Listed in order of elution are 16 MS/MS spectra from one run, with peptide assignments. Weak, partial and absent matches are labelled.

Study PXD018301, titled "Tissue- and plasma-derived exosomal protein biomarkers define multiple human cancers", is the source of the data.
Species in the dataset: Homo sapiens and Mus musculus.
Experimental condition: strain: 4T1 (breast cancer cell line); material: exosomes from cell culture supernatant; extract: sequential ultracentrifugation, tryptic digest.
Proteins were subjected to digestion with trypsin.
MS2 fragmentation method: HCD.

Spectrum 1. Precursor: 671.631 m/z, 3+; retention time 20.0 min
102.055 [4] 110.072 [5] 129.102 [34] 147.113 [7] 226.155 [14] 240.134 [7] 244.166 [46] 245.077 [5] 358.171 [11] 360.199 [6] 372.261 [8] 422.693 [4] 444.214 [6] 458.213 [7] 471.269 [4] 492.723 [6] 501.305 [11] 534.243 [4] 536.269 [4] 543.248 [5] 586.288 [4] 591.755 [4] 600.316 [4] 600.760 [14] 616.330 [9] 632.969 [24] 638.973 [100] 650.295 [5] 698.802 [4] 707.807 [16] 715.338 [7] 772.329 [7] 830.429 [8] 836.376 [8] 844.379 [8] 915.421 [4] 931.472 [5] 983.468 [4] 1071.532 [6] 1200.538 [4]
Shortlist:
1. REGKEDEAS[+79.9663]TDVDEKPK	0.90
2. REGKEDEAST[+79.9663]DVDEKPK	0.05
Same sequence; the site is what is uncertain.
Ions assigned for the first candidate: imm E (102.055), y1-H2O (129.102), y1 (147.113), y2-H2O (226.155), y2 (244.166), int(ED) (245.077), b6++ (358.171), y3 (372.261), b7++ (422.693), b8++ (458.213), b4 (471.269), b9-H3PO4++ (492.723), y4 (501.305), y10-H3PO4++ (536.269), b10-H3PO4++ (543.248), b5 (600.316), b11-H3PO4++ (600.760), y5 (616.330), precursor-H3PO4+++ (638.973), b12-H3PO4++ (650.295), b13-H3PO4++ (707.807), b6 (715.338), b14-H3PO4++ (772.329), y7 (830.429), b15-H3PO4++ (836.376), b7 (844.379), b8 (915.421), y8 (931.472), y10-H3PO4 (1071.532)

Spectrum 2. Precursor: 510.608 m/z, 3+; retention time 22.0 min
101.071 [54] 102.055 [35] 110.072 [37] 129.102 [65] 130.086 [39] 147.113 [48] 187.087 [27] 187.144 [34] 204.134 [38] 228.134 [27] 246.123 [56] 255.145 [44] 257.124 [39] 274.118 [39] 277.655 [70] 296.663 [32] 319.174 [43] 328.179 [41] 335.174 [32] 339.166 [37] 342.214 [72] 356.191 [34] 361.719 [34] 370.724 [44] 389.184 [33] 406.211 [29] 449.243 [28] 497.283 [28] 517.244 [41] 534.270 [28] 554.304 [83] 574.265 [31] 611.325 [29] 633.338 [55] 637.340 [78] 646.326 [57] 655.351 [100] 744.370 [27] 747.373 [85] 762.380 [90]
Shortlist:
1. [+57.0215]-RKPDTIEVQQMK	0.65
2. RK[+57.0215]PDTIEVQQMK	0.05
Same sequence; the site is what is uncertain.
Ions assigned for the first candidate: imm Q (101.071), imm E (102.055), y1-H2O (129.102), y1-NH3 (130.086), y1 (147.113), int(VQ) (228.134), int(QQ) (257.124), b4++ (277.655), b5-H2O++ (319.174), b5++ (328.179), int(VQQ) (356.191), y3-NH3 (389.184), y3 (406.211), b7++ (449.243), y4-NH3 (517.244), y4 (534.270), b4 (554.304), y5 (633.338), b5-H2O (637.340), b5 (655.351), y6-H2O (744.370), y6 (762.380)

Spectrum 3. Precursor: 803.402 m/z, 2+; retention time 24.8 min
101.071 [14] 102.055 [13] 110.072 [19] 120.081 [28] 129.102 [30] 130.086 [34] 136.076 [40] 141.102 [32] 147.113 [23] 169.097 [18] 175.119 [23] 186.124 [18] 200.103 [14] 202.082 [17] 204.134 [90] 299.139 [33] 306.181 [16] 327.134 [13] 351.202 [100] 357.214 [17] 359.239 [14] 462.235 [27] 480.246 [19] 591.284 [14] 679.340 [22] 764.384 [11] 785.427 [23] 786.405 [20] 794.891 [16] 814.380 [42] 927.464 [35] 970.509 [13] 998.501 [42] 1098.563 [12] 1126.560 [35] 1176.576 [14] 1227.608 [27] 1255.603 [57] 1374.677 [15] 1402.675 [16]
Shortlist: not identified

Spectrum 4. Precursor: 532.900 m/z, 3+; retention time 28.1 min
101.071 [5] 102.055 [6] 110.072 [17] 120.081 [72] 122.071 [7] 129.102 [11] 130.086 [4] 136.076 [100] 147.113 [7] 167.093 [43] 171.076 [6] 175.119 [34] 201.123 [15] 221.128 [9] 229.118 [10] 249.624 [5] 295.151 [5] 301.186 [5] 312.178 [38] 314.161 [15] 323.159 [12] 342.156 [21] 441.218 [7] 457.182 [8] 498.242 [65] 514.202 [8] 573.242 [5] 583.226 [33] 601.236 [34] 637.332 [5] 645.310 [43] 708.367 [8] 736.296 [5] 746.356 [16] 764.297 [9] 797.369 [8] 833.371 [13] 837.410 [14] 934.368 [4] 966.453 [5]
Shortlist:
1. [+57.0215]-HFDGSYSTFGEHR	0.45
2. H[+57.0215]FDGSYSTFGEHR	0.30
Same sequence; the site is what is uncertain.
Ions assigned for the first candidate: imm E (102.055), imm H (110.072), imm F (120.081), imm Y (136.076), a1 (167.093), y1 (175.119), y4++ (249.624), y2-NH3 (295.151), y2 (312.178), a2 (314.161), y5++ (323.159), b2 (342.156), y3 (441.218), b3 (457.182), y4 (498.242), b4 (514.202), a5 (573.242), b5-H2O (583.226), b5 (601.236), y5 (645.310), y6 (746.356), b6 (764.297), b8-H2O (934.368)

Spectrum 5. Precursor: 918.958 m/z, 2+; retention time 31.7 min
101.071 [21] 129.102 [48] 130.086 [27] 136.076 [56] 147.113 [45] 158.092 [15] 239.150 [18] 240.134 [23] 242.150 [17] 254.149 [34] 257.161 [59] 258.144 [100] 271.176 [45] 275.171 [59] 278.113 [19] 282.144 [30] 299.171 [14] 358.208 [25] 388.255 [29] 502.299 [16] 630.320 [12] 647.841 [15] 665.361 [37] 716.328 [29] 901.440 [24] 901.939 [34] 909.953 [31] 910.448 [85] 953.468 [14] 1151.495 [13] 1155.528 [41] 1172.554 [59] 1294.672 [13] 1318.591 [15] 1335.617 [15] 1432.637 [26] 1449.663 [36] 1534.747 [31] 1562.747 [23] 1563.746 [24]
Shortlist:
1. QLE[+57.0215]DGRTLSDYNIQK	0.20
2. QLED[+57.0215]GRTLSDYNIQK	0.20
3. [+57.0215]-QLEDGRTLSDYNIQK	0.10
Same sequence; the site is what is uncertain.
Ions assigned for the first candidate: a1 (101.071), y1-H2O (129.102), y1-NH3 (130.086), imm Y (136.076), y1 (147.113), b2 (242.150), y2-H2O (257.161), y2-NH3 (258.144), y2 (275.171), int(YN) (278.113), y3 (388.255), y4 (502.299), y11++ (647.841), y5 (665.361), b12-H2O++ (716.328), precursor-H2O++ (909.953), precursor-NH3++ (910.448), b8-NH3 (953.468), b10-NH3 (1155.528), b10 (1172.554), y11 (1294.672), b11-NH3 (1318.591), b11 (1335.617), b12-NH3 (1432.637), b12 (1449.663), a13 (1534.747), b13 (1562.747), b13 13C (1563.746)

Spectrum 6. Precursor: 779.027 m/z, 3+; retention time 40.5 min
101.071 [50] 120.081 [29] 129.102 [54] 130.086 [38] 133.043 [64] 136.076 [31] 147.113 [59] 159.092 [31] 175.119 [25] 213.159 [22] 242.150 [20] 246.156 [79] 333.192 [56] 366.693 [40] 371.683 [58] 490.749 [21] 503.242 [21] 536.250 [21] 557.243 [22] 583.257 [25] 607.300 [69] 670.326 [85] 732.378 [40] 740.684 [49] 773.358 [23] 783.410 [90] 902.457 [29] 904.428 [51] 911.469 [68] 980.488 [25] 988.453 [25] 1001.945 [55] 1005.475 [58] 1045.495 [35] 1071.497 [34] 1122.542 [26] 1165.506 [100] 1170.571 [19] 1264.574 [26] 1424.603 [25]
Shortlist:
1. DNRGNLLQC[+57.0215]VC[+57.0215]TGN[+0.9840]GRGEWK	0.99
Ions assigned: imm Q (101.071), y1-H2O (129.102), y1-NH3 (130.086), imm C(cam) (133.043), y1 (147.113), imm W (159.092), int(LQ) (242.150), y2 (333.192), y6++ (366.693), y9++ (503.242), b9++ (536.250), b5 (557.243), y10++ (583.257), b6 (670.326), y6 (732.378), y19+++ (740.684), precursor-NH3+++ (773.358), b7 (783.410), y8 (904.428), b8 (911.469), y9-NH3 (988.453), b18++ (1001.945), y9 (1005.475), b9 (1071.497), y10 (1165.506), b10 (1170.571), y11 (1264.574), y12 (1424.603)

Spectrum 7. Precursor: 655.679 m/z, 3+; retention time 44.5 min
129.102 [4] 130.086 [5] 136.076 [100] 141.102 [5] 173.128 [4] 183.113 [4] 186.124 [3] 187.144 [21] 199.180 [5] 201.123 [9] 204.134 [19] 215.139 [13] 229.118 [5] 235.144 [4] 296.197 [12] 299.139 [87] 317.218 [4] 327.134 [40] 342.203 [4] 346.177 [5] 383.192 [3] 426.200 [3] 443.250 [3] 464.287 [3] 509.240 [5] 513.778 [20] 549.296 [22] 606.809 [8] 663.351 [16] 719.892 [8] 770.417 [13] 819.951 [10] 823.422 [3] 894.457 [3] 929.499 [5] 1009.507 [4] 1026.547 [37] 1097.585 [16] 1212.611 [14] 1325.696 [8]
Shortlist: no reliable match

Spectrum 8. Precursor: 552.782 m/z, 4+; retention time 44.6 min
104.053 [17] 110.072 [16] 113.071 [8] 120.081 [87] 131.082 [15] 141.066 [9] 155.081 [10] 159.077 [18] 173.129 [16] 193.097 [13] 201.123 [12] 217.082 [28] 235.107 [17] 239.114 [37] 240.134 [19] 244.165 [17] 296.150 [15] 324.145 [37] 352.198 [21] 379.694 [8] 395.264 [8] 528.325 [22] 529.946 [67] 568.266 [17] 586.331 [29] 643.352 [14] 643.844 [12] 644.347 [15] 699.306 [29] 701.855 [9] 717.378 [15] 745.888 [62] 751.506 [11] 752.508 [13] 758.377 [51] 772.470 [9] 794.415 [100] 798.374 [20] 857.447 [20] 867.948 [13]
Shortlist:
1. GTVTDFPGFDGRADAE[+57.0215]VLRK	0.25
2. GTVTDFPGFDGRADAEVLRK[+57.0215]	0.10
Same sequence; the site is what is uncertain.
Ions assigned for the first candidate: imm F (120.081), a2 (131.082), b2-H2O (141.066), int(PG) (155.081), b2 (159.077), int(TV-CO) (173.129), int(TV) (201.123), int(TD) (217.082), b3-H2O (240.134), y14+++ (529.946), y10++ (586.331), y11++ (643.844), y11++ 13C (644.347), y12++ (717.378), y13++ (745.888), y6 (772.470), y14++ (794.415), y15++ (867.948)

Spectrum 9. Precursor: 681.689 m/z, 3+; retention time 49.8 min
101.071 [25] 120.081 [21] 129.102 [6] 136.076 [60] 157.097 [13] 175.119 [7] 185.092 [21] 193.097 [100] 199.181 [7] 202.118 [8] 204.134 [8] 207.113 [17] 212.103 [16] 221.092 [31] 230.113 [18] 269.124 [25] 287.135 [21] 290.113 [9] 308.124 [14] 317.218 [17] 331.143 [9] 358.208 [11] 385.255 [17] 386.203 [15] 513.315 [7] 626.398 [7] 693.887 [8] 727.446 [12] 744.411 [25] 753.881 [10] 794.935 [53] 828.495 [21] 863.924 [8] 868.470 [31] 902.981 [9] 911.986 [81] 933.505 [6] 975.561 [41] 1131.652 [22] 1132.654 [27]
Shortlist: unidentified

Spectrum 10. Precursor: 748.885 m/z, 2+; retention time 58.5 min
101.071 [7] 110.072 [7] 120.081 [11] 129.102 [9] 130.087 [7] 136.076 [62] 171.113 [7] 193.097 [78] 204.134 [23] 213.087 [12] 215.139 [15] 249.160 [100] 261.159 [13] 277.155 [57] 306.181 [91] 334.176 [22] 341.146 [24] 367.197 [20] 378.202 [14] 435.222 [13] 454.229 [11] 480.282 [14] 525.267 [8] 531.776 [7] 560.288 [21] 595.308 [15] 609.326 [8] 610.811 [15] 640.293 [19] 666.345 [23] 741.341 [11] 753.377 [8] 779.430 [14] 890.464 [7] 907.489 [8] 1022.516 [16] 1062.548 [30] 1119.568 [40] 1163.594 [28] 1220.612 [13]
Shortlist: no confident match

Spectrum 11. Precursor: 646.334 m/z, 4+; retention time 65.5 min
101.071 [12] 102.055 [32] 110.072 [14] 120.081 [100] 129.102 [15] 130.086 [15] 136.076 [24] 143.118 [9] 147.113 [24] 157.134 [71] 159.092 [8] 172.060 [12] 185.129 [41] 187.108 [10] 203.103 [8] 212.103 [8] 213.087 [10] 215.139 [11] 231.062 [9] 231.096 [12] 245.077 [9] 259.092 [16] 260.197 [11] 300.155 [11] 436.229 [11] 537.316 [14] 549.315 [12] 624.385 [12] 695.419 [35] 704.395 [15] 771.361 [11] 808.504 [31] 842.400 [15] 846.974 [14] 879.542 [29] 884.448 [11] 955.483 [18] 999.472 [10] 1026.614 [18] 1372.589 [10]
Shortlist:
1. LADVDK[+27.9949]DGLLDDEEFALANHLIK	0.50
Ions assigned: imm E (102.055), imm H (110.072), imm F (120.081), y1-H2O (129.102), y1-NH3 (130.086), y1 (147.113), a2 (157.134), b2 (185.129), int(DD) (231.062), int(EE-CO) (231.096), int(DE) (245.077), int(EE) (259.092), y2 (260.197), b3 (300.155), int(LANH) (436.229), y5 (624.385), y6 (695.419), y7 (808.504), y8 (879.542), y9 (1026.614)

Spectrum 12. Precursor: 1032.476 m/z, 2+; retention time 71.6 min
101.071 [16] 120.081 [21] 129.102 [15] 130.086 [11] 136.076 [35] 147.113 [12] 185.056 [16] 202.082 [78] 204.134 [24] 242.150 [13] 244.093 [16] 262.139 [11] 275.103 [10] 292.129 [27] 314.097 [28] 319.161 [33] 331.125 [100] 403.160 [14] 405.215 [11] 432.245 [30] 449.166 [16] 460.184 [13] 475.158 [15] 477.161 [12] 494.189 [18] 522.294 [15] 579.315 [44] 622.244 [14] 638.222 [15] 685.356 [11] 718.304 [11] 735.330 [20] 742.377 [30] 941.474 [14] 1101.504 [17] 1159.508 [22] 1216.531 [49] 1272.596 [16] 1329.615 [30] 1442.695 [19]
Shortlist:
1. SNEYQLIDC[+57.0215]AQYFLD[+57.0215]K	0.70
Ions assigned: imm Q (101.071), imm F (120.081), y1-H2O (129.102), y1-NH3 (130.086), imm Y (136.076), y1 (147.113), b2-NH3 (185.056), b2 (202.082), int(QL) (242.150), int(NE) (244.093), int(YQ) (292.129), b3-NH3 (314.097), y2 (319.161), b3 (331.125), int(YQL) (405.215), y3 (432.245), int(IDC[+57.0215]A) (460.184), int(DC[+57.0215]AQ) (475.158), b4-NH3 (477.161), b4 (494.189), y4 (579.315), b5 (622.244), b6-NH3 (718.304), b6 (735.330), y5 (742.377), y7 (941.474), y8 (1101.504), y9 (1216.531), y10 (1329.615), y11 (1442.695)

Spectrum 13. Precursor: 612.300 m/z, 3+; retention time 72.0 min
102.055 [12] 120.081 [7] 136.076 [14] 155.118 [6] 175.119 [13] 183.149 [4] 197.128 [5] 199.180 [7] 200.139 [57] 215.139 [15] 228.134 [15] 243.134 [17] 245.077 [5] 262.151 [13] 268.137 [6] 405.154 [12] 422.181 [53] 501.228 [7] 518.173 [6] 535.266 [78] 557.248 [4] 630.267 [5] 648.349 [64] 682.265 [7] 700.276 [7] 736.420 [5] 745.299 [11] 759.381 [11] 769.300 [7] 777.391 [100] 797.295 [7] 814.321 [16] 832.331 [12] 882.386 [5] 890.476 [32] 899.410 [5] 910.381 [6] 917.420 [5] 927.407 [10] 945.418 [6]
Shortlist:
1. [+57.0215]-GLGTDEDSLIEIIC[+57.0215]SR	0.55
2. GLGTD[+57.0215]EDSLIEIIC[+57.0215]SR	0.10
Same sequence; the site is what is uncertain.
Ions assigned for the first candidate: imm E (102.055), y1 (175.119), a2 (200.139), int(IE-CO) (215.139), b2 (228.134), int(IE) (243.134), int(DE) (245.077), y2 (262.151), y4++ (268.137), y3-NH3 (405.154), y3 (422.181), b5 (501.228), y4 (535.266), b6 (630.267), y5 (648.349), b7 (745.299), y6-H2O (759.381), y6 (777.391), b8-H2O (814.321), b8 (832.331), y7 (890.476), a9 (917.420), b9-H2O (927.407), b9 (945.418)

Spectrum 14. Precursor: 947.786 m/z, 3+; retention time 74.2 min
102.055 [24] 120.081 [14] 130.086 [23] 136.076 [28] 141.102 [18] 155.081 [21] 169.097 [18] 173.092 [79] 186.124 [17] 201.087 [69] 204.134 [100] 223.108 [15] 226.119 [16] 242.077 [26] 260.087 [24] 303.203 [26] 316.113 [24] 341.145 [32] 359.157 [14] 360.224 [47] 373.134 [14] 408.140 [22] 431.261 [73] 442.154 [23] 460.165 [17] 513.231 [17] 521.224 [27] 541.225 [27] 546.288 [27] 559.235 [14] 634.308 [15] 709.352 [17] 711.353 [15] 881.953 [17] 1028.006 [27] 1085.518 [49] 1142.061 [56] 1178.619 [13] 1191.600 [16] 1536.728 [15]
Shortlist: no reliable match

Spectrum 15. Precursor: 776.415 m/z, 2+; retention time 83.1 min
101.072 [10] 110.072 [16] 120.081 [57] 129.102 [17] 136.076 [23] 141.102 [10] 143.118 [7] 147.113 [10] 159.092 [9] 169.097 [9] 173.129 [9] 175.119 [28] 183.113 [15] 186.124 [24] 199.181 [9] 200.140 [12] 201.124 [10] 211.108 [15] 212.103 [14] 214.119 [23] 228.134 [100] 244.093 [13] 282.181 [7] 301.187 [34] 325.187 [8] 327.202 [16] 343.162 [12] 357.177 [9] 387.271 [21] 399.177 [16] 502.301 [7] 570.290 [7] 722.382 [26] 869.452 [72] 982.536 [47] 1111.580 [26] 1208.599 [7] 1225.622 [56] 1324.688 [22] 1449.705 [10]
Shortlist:
1. INVNEIFYD[+57.0215]LVR	0.55
Ions assigned: imm F (120.081), imm Y (136.076), y1 (175.119), int(NV-CO) (186.124), a2 (200.140), b2-NH3 (211.108), int(NV) (214.119), b2 (228.134), int(NE) (244.093), b3 (327.202), int(VNE) (343.162), int(NEI) (357.177), y3 (387.271), b5 (570.290), y5 (722.382), y6 (869.452), y7 (982.536), y8 (1111.580), y9-NH3 (1208.599), y9 (1225.622), y10 (1324.688)

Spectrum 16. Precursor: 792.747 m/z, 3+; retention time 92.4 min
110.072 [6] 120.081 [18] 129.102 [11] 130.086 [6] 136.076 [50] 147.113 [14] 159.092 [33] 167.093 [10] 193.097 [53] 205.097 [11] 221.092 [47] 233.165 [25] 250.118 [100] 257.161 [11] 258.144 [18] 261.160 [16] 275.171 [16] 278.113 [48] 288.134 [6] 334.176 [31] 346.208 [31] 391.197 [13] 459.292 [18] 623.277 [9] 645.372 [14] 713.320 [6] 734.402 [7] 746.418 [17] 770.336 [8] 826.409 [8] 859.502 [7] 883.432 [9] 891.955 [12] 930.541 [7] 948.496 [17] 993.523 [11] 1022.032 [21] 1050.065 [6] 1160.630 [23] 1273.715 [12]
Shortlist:
1. GYIFIDEAH[+57.0215]ITEALTWLAQK	0.70
Ions assigned: imm H (110.072), imm F (120.081), y1-H2O (129.102), y1-NH3 (130.086), imm Y (136.076), y1 (147.113), imm W (159.092), a2 (193.097), b2 (221.092), int(IF-CO) (233.165), y2-H2O (257.161), y2-NH3 (258.144), int(IF) (261.160), y2 (275.171), int(TW) (288.134), b3 (334.176), y3 (346.208), y4 (459.292), y5 (645.372), y12++ (734.402), y6 (746.418), y7 (859.502), y15++ (891.955), y8 (930.541), y16++ (948.496), y17++ (1022.032), y10 (1160.630), y11 (1273.715)